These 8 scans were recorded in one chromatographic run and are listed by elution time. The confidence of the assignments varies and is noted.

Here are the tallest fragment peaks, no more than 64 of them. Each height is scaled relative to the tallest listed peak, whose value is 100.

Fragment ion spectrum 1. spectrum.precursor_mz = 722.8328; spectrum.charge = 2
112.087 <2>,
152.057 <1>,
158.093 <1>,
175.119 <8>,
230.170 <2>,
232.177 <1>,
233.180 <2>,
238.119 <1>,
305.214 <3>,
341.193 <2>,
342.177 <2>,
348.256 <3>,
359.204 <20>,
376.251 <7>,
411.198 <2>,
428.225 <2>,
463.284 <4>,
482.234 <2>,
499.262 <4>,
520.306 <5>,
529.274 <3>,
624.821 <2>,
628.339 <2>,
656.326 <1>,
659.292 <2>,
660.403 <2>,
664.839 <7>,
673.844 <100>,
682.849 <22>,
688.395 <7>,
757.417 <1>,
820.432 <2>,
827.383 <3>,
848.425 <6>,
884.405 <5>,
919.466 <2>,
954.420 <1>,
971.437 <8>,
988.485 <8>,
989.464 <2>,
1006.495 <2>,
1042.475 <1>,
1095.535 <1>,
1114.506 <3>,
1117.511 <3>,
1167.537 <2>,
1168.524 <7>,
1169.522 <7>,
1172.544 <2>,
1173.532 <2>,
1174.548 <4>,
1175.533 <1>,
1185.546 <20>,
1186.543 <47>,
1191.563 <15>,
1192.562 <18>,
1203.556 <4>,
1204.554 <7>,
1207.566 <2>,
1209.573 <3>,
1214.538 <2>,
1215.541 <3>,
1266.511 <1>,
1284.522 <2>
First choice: (+304.21)-ASGPAC(+57.02)AS(+79.97)PSR
ID confidence: high, 98%
Lower-ranked matches: none close
Annotation:
673.844: precursor-H3PO4^2+
359.204: y3
971.437: y10-H3PO4
988.485: b8-H3PO4
175.119: y1
376.251: b1
688.395: b5
848.425: b6
520.306: b3
884.405: y9-H3PO4
463.284: b2
499.262: y5-H3PO4
827.383: y8-H3PO4
305.214: tag ion
348.256: a1
342.177: y3-NH3
820.432: a6
660.403: a5
341.193: y3-H2O
659.292: y6-H3PO4
428.225: y4-H3PO4
112.087: Imm-R-NH3
919.466: b7
158.093: y1-NH3

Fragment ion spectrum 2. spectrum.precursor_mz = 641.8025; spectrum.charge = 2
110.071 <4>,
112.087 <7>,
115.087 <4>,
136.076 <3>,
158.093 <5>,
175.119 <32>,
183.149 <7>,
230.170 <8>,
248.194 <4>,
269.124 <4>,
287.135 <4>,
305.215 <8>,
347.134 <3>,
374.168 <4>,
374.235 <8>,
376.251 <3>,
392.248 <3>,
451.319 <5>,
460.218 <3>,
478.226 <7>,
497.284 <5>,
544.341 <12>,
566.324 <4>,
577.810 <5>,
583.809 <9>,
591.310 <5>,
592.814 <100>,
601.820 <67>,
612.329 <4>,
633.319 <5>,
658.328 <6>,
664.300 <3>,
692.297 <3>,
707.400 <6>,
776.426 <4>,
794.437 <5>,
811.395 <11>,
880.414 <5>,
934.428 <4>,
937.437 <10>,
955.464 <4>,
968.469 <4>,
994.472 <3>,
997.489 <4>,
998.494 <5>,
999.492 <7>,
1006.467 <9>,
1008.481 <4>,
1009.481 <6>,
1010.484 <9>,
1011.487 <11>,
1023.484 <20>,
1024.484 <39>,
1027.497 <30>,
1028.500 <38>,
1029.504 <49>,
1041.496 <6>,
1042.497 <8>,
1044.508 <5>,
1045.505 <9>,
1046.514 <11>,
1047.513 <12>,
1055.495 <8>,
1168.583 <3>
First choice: (+304.21)-S(+79.97)GYLSSER
ID confidence: high, 99%
Lower-ranked matches: none close
Annotation:
592.814: precursor-H3PO4^2+
175.119: y1
811.395: y7
305.215: tag ion
478.226: y4
112.087: Imm-R-NH3
707.400: b4-H3PO4
158.093: y1-NH3
591.310: y5
794.437: b5-H3PO4
374.168: y3-NH3
287.135: y2-NH3
136.076: Imm-Y
460.218: y4-H2O
664.300: a3
692.297: b3

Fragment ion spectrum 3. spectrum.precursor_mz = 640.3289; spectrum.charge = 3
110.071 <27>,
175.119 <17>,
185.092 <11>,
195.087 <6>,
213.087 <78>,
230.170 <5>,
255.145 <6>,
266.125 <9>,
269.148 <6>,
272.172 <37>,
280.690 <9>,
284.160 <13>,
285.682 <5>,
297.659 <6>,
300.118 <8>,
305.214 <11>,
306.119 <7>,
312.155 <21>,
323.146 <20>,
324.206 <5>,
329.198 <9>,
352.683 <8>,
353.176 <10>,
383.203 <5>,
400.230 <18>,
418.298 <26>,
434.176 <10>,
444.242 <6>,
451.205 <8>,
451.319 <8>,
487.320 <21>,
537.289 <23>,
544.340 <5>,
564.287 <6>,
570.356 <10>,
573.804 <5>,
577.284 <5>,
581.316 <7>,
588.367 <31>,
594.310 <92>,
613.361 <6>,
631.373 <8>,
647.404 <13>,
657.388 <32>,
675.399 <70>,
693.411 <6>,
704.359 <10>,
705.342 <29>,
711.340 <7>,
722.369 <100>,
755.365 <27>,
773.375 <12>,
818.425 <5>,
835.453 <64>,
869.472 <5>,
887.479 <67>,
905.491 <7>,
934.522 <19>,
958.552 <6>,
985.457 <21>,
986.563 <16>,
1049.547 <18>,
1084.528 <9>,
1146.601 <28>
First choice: (+304.21)-LS(+79.97)TSPDVIQGHQPR
ID confidence: fairly high, 85%
Lower-ranked matches: (+304.21)-LSTS(+79.97)PDVIQGHQPR [very low, 10%]; (+304.21)-LST(+79.97)SPDVIQGHQPR [very low, 5%]
Annotation, taking the likeliest candidate:
722.369: y6
594.310: y5
213.087: internal-PD
675.399: b4-H3PO4
887.479: b6-H3PO4
835.453: y7
272.172: y2
588.367: b3-H3PO4
705.342: y6-NH3
1146.601: y10
110.071: Imm-H
755.365: b4-H2O
418.298: b1
537.289: y4
487.320: b2-H3PO4
312.155: internal-PDV
985.457: b6
323.146: internal-QGH
934.522: y8
1049.547: y9
400.230: y3
175.119: y1
773.375: b4
305.214: tag ion
185.092: internal-SP
353.176: y6-NH3^2+
266.125: internal-HQ
1084.528: b7
300.118: internal-SPD
451.205: internal-QGHQ
195.087: internal-GH
255.145: y2-NH3
269.148: y4^2+
297.659: y5^2+
818.425: y7-NH3
573.804: y10^2+
383.203: y3-NH3
577.284: y5-NH3

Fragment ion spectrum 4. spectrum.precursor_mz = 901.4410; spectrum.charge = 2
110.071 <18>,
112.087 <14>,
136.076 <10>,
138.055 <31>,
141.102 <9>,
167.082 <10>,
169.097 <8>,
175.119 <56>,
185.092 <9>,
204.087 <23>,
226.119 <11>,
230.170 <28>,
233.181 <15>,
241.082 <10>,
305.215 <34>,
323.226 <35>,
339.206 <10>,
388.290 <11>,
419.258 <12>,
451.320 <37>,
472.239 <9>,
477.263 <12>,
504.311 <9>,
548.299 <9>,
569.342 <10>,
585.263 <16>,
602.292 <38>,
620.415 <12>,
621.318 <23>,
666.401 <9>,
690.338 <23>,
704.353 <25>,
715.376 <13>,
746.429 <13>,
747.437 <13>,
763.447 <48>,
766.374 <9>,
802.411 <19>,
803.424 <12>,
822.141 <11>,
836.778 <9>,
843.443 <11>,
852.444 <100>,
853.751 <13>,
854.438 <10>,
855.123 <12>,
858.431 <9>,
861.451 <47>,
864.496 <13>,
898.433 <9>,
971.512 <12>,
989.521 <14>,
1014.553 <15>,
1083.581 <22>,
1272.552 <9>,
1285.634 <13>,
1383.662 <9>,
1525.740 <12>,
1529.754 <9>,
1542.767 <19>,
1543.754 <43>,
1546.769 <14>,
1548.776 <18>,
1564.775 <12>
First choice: (+304.21)-NSDS(+79.97)IVSLPQSDR
ID confidence: high, 99%
Lower-ranked matches: none close
Annotation:
852.444: precursor-H3PO4^2+
175.119: y1
602.292: y5
305.215: tag ion
690.338: b4-H3PO4
621.318: b3
1083.581: y10-H3PO4
802.411: y7
585.263: y5-NH3
1014.553: y9
112.087: Imm-R-NH3
989.521: b7-H3PO4
1285.634: y12-H3PO4
715.376: y6
419.258: b1
803.424: b5-H3PO4
339.206: internal-LPQ

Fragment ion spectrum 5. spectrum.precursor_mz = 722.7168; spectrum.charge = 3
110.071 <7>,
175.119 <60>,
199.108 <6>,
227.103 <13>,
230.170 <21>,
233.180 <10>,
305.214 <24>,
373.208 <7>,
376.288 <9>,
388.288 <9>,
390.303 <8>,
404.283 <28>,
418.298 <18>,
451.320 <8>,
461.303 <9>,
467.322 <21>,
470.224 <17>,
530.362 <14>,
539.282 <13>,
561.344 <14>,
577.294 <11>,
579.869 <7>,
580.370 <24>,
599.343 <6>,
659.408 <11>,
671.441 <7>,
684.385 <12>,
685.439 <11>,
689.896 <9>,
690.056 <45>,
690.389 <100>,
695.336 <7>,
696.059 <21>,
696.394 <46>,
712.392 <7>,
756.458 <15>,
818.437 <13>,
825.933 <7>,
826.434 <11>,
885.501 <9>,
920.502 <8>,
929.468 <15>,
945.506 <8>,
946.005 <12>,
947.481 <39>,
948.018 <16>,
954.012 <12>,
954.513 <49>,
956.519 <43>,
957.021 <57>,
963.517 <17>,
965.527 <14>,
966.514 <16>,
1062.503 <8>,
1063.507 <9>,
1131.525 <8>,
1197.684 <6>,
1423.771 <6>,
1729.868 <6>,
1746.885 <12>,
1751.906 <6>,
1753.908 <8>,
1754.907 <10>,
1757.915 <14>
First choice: (+304.21)-LSK(+304.21)S(+79.97)DEQLSSLDR
ID confidence: medium, 75%
Lower-ranked matches: (+304.21)-LS(+79.97)K(+304.21)SDEQLSSLDR [very low, 20%]
Annotation, taking the likeliest candidate:
690.389: precursor-H3PO4^3+ M+1
175.119: y1
690.056: precursor-H3PO4^3+
947.481: y8
305.214: tag ion
418.298: b1
929.468: y8-H2O
561.344: b5-H3PO4^2+
818.437: y7
1746.885: b10-NH3
826.434: y12-H3PO4^2+ M+1
577.294: y5
1063.507: y9 M+1
689.896: b7-H3PO4^2+
390.303: a1
1062.503: y9
1131.525: y10-H3PO4
825.933: y12-H3PO4^2+

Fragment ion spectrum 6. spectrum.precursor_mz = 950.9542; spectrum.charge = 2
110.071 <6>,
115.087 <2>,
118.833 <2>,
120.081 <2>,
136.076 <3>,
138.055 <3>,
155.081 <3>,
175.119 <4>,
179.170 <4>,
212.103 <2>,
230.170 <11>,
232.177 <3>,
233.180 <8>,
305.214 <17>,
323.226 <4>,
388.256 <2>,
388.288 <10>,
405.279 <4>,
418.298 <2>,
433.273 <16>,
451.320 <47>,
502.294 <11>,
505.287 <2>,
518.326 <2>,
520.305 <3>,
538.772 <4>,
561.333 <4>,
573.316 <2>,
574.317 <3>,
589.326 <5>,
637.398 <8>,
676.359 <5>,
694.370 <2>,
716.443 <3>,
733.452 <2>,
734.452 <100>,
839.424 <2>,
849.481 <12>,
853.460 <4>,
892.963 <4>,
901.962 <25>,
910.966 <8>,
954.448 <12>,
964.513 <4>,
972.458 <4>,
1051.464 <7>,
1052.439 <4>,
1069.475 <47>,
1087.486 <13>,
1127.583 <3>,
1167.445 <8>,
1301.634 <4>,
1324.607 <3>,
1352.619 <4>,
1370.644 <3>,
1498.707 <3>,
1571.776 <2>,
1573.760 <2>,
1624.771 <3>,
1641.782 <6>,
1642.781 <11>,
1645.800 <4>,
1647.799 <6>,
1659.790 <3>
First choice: (+304.21)-QSS(+79.97)SYDDPWK(+304.21)
ID confidence: low, 45%
Lower-ranked matches: (+304.21)-QS(+79.97)SSYDDPWK(+304.21) [very low, 35%]; (+304.21)-QSSS(+79.97)YDDPWK(+304.21) [very low, 20%]
Annotation, taking the likeliest candidate:
734.452: y3
451.320: y1
1069.475: b7-H3PO4
901.962: precursor-H3PO4^2+
305.214: tag ion
433.273: b1
954.448: b6-H3PO4
849.481: y4
502.294: b2-H2O
637.398: y2
1167.445: b7
676.359: b4-H3PO4
589.326: b3-H3PO4
405.279: a1
1052.439: b6
1352.619: b9-H3PO4
964.513: y5
136.076: Imm-Y
1370.644: y9-H3PO4
1127.583: y6
716.443: y3-H2O
520.305: b2
839.424: b5-H3PO4

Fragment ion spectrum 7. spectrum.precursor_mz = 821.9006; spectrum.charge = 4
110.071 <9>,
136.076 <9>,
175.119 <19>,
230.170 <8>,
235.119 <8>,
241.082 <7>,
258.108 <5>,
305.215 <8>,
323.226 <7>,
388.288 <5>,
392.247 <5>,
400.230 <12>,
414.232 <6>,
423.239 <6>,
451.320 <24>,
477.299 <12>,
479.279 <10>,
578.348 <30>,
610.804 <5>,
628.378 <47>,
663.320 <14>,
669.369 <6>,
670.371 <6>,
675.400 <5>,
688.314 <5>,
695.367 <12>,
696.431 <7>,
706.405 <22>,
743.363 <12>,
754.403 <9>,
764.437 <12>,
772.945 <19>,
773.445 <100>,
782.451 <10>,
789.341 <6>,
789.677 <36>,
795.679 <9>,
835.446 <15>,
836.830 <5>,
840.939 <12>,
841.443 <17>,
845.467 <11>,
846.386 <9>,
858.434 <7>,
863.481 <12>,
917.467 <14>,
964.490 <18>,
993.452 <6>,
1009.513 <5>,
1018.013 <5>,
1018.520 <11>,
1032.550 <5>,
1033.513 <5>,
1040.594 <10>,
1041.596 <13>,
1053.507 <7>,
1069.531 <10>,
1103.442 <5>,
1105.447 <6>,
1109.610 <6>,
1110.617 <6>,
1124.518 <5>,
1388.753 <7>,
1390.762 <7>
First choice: (+304.21)-SSVQEEC(+57.02)VS(+79.97)TISSSK(+304.21)DEDPLAATR
ID confidence: low, 55%
Lower-ranked matches: (+304.21)-SSVQEEC(+57.02)VST(+79.97)ISSSK(+304.21)DEDPLAATR [very low, 25%]
Annotation, taking the likeliest candidate:
628.378: y6
578.348: b3
706.405: b4
175.119: y1
964.490: b6
841.443: y13^2+ M+1
835.446: b5
400.230: y4-H2O
840.939: y13^2+
479.279: b2
305.215: tag ion
1124.518: b7
392.247: b1

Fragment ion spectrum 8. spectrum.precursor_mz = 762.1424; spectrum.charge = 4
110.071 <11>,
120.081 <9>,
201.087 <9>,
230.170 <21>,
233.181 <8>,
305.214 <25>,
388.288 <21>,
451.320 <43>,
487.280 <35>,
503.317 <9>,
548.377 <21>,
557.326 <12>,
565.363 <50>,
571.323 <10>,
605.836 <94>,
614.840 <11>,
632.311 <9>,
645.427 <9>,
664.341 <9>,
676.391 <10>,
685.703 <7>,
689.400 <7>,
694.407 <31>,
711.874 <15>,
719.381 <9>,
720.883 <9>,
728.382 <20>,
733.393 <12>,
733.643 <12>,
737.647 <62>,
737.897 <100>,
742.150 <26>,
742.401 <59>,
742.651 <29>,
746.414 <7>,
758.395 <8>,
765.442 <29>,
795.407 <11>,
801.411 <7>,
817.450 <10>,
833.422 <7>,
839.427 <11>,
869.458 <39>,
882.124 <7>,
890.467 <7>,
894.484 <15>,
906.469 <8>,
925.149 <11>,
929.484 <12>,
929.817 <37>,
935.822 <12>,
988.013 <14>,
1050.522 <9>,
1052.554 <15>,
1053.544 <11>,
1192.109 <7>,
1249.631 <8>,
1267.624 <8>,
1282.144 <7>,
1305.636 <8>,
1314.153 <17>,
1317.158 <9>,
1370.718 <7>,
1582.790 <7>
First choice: (+304.21)-PTWGARPAS(+79.97)PDRFAVSAEAENK(+304.21)
ID confidence: high, 99%
Lower-ranked matches: none close
Annotation:
737.897: precursor-H3PO4^4+ M+1
605.836: b9-H3PO4^2+
737.647: precursor-H3PO4^4+
565.363: y2
451.320: y1
869.458: y13^2+
487.280: b6^2+
694.407: y3
765.442: y4
305.214: tag ion
894.484: y5
1052.554: y7
711.874: b11-H3PO4^2+
988.013: y16-H3PO4^2+
676.391: y3-H2O
571.323: b8^2+
817.450: b5
632.311: b14^3+
201.087: internal-AE
120.081: Imm-F
503.317: b2
746.414: b4
1192.109: b20-H3PO4^2+
689.400: b3

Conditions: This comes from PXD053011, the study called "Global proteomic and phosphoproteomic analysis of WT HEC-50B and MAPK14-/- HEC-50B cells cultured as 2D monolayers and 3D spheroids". Biological source: Homo sapiens. Conditions of this sample: strain: HEC-50B; material: cells; time: 12 days culture; extract: phosphopeptides (Fe-NTA enrichment); mixed conditions: wild type and MAPK14 knockout, 2D monolayer and 3D spheroid; fraction: 1. The digest was prepared with trypsin. Fragmentation was carried out by HCD, with Orbitrap Exploris 480 as the instrument.